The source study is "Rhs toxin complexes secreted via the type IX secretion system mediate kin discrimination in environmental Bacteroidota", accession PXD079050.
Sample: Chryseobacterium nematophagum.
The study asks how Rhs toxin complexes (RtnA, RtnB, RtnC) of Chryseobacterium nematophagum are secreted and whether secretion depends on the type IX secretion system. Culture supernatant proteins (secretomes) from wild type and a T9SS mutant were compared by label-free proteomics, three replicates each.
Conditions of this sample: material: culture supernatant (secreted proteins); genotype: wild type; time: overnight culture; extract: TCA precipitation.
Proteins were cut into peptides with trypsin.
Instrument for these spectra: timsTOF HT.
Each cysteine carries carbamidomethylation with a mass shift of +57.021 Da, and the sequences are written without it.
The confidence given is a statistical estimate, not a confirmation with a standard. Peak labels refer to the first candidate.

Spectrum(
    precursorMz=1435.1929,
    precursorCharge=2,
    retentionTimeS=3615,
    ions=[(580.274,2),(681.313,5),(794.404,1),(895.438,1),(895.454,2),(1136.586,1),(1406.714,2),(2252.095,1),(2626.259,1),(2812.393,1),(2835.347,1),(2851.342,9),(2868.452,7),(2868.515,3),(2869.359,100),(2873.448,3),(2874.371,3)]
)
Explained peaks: y(5) (580.274), y(6) (681.313), y(7) (794.404), y(8) (895.454), y(10) (1136.586), y(22) (2252.095), y(25) (2626.259), precursor (2869.359)
Possible sequences: {"QDNIFSANNSGSNLGDVLQTITFNGDK": "90%"}
Error: +6.5 ppm | Intensity explained: 78% | Cleavages seen: 7 of 26 | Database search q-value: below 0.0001 | Observed mass: 2868.371 Da